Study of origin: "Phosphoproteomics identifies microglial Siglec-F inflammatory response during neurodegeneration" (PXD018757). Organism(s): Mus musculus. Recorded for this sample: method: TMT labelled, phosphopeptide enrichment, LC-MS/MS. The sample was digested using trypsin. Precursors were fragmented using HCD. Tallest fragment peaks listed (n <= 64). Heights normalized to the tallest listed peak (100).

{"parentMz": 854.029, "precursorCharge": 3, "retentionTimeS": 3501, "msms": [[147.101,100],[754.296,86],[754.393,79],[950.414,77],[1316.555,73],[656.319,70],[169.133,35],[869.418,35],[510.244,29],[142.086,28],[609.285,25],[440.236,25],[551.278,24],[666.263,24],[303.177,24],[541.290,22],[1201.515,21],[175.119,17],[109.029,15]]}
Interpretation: (+229.16)-NS(+79.97)QDIT(+79.97)PVDNSMDSNIHQR
Assignment confidence: 0.99
Mods: a TMT 6/10/11-plex tag on the N-terminus, phosphorylation on S2 and phosphorylation on T6; Chemical formula: C94[13C]4H161N30[15N]O43P2S; Monoisotopic mass: 2559.0665 Da; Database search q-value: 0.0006
What each peak is: y1 = 175.119; y2 = 303.177; y3 = 440.236; b3-H3PO4 = 541.290; b4-H3PO4 = 656.319; b4 = 754.296; y6 = 754.393; y7 = 869.418; b6-H3PO4 = 950.414; y11 = 1316.555